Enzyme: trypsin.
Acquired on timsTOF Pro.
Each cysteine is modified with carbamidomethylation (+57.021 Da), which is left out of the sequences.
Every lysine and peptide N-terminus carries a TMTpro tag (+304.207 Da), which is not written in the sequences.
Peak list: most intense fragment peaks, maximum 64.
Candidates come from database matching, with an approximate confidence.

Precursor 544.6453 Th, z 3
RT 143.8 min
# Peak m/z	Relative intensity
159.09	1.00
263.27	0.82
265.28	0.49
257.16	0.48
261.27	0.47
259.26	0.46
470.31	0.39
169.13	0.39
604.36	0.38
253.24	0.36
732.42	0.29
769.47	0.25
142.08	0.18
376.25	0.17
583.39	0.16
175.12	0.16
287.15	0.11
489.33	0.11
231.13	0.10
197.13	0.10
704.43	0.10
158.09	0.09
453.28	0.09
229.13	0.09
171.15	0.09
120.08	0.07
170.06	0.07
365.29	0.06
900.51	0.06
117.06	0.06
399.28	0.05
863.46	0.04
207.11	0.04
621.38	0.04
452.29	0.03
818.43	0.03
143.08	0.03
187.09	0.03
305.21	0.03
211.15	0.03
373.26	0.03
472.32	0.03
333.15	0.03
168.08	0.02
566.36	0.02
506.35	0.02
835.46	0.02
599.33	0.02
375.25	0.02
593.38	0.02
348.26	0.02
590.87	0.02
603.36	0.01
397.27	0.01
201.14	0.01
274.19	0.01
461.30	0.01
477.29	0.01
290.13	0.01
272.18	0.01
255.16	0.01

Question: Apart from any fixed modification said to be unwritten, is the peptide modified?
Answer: No, nothing to report.

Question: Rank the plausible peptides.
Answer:
  AIDQMWLPVVR (0.99)

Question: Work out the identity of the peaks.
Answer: 159.09 is immonium W | 257.16 is y2-NH3 | 470.31 is y4 | 604.36 is b3 | 732.42 is b4 | 769.47 is y6 | 376.25 is b1 | 583.39 is y5 | 175.12 is y1 | 489.33 is b2 | 704.43 is a4 | 158.09 is y1-NH3 | 453.28 is y4-NH3 | 900.51 is y7 | 863.46 is b5 | 305.21 is intact tag | 211.15 is internal-LP | 373.26 is y3 | 566.36 is y5-NH3 | 835.46 is a5 | 348.26 is a1 | 274.19 is y2

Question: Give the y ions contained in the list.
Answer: y1, y2, y3, y4, y5, y6 and y7.

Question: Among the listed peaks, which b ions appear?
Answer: b1, b2, b3, b4 and b5.